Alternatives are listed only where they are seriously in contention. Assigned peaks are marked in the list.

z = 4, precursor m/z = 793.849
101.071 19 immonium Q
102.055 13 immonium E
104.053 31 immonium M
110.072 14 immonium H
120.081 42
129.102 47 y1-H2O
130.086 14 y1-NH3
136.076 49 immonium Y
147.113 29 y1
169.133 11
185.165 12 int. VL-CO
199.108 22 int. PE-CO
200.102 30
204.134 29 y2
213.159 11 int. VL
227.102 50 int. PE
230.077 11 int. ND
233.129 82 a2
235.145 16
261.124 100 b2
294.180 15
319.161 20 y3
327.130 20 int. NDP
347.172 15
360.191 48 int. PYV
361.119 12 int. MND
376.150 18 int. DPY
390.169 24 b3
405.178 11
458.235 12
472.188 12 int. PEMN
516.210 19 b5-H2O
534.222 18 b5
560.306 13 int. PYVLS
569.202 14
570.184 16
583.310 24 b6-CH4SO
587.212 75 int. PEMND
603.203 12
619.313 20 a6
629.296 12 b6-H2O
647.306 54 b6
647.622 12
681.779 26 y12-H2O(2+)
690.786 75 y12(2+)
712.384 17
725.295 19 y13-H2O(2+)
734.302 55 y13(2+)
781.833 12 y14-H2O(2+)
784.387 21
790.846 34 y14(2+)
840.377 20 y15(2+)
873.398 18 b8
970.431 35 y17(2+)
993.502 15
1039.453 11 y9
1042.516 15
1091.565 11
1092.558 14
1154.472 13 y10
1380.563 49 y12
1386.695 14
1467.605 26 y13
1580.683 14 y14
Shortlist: {"M[Oxidation]LESGLPEMNDPYVLSPEDDDD[Dehydrated]HQKDGK": "25%", "M[Oxidation]LESGLPEMNDPYVLSPEDDD[Dehydrated]DHQKDGK": "25%", "M[Oxidation]LESGLPEMNDPYVLSPEDD[Dehydrated]DDHQKDGK": "25%", "M[Oxidation]LESGLPEMNDPYVLSPED[Dehydrated]DDDHQKDGK": "5%"}
Too few site-determining ions to place the modification firmly.
Protein match: Zinc finger protein 384 (ZNF384, Q8TF68) | Location: 199-226 | Precursor neutral mass: 3171.367 Da

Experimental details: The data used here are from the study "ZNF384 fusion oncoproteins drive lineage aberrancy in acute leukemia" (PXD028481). Sample origin: Homo sapiens. The digest was prepared with trypsin. The mass spectrometer used was Q Exactive, with HCD as the fragmentation method.